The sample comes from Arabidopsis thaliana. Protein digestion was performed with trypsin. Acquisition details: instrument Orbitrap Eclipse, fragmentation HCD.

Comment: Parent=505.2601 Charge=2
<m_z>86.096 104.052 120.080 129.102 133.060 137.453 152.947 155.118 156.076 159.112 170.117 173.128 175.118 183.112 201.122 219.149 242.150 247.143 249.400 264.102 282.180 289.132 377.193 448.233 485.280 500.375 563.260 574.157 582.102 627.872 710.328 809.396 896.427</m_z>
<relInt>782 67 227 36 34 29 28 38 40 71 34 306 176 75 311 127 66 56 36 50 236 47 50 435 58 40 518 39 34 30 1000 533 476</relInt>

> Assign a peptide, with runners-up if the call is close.
LSVFDAAMR, probability 0.99

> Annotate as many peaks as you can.
175.118 [y1 +R]; 377.193 [y3 +AM]; 448.233 [y4 +A]; 563.260 [y5 +D]; 710.328 [y6 +F]; 809.396 [y7 +V]; 896.427 [y8 +S]; 201.122 [b2 +LS]; 289.132 [y2-NH3]; 183.112 [b2-H2O]; 282.180 [b3-H2O]; 173.128 [a2]; 219.149 [VF-CO internal]; 247.143 [VF internal]; 86.096 [L/I immonium]; 104.052 [M immonium]; 120.080 [F immonium]

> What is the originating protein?
Aconitate hydratase 3, mitochondrial (ACO3, Q9SIB9), residues 847 to 855; it is shared, with other genes numbering 2.

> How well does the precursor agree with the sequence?
Calculated m/z: 505.2604; error: -0.6 ppm.

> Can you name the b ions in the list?
b2.

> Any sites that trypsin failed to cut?
Missed cleavages: none.